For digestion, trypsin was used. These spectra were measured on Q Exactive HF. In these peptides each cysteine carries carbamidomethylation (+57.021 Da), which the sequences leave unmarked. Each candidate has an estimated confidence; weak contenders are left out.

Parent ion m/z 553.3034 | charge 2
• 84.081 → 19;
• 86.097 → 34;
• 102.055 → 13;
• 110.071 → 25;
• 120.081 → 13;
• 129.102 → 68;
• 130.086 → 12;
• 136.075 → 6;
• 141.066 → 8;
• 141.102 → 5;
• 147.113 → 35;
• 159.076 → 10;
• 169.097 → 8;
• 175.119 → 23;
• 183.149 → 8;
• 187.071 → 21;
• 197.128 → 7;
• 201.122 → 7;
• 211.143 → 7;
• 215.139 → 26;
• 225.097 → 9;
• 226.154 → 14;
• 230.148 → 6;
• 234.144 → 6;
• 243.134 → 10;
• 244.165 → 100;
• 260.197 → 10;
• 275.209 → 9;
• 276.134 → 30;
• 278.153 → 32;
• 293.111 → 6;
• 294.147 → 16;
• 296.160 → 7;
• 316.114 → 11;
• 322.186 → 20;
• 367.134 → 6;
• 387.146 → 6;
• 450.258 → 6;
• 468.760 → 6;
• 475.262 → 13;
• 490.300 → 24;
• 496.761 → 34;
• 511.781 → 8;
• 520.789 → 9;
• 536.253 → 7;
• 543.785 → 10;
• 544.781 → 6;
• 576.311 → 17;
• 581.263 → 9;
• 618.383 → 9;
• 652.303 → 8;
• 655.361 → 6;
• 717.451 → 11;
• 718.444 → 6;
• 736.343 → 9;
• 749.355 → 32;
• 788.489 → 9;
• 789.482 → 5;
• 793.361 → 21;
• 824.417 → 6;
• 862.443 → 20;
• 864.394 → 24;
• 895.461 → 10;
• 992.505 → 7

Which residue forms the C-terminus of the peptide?
K, lysine.

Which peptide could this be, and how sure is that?
IPATINHDPK
Reliability: very strong, 99%
Other possibilities: none

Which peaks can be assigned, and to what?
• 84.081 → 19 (immonium K-NH3);
• 86.097 → 34 (immonium L/I);
• 102.055 → 13 (n/a);
• 110.071 → 25 (immonium H);
• 120.081 → 13 (n/a);
• 129.102 → 68 (y1-H2O);
• 130.086 → 12 (y1-NH3);
• 136.075 → 6 (n/a);
• 141.066 → 8 (n/a);
• 141.102 → 5 (n/a);
• 147.113 → 35 (y1);
• 159.076 → 10 (n/a);
• 169.097 → 8 (n/a);
• 175.119 → 23 (n/a);
• 183.149 → 8 (a2);
• 187.071 → 21 (n/a);
• 197.128 → 7 (n/a);
• 201.122 → 7 (n/a);
• 211.143 → 7 (b2);
• 215.139 → 26 (n/a);
• 225.097 → 9 (n/a);
• 226.154 → 14 (y2-H2O);
• 230.148 → 6 (n/a);
• 234.144 → 6 (n/a);
• 243.134 → 10 (n/a);
• 244.165 → 100 (y2);
• 260.197 → 10 (n/a);
• 275.209 → 9 (n/a);
• 276.134 → 30 (n/a);
• 278.153 → 32 (n/a);
• 293.111 → 6 (n/a);
• 294.147 → 16 (n/a);
• 296.160 → 7 (n/a);
• 316.114 → 11 (n/a);
• 322.186 → 20 (n/a);
• 367.134 → 6 (int(NHD));
• 387.146 → 6 (n/a);
• 450.258 → 6 (n/a);
• 468.760 → 6 (n/a);
• 475.262 → 13 (n/a);
• 490.300 → 24 (n/a);
• 496.761 → 34 (y9²⁺);
• 511.781 → 8 (n/a);
• 520.789 → 9 (n/a);
• 536.253 → 7 (n/a);
• 543.785 → 10 (n/a);
• 544.781 → 6 (n/a);
• 576.311 → 17 (n/a);
• 581.263 → 9 (n/a);
• 618.383 → 9 (n/a);
• 652.303 → 8 (n/a);
• 655.361 → 6 (n/a);
• 717.451 → 11 (n/a);
• 718.444 → 6 (n/a);
• 736.343 → 9 (n/a);
• 749.355 → 32 (n/a);
• 788.489 → 9 (n/a);
• 789.482 → 5 (n/a);
• 793.361 → 21 (n/a);
• 824.417 → 6 (y7);
• 862.443 → 20 (b8);
• 864.394 → 24 (n/a);
• 895.461 → 10 (y8);
• 992.505 → 7 (y9)
Probable second peptide in the scan: ELAGCTGATAR (2+), giving 175.12 y1, 243.13 b2, 475.26 y5, 576.31 y6, 736.34 y7, 793.36 y8, 864.39 y9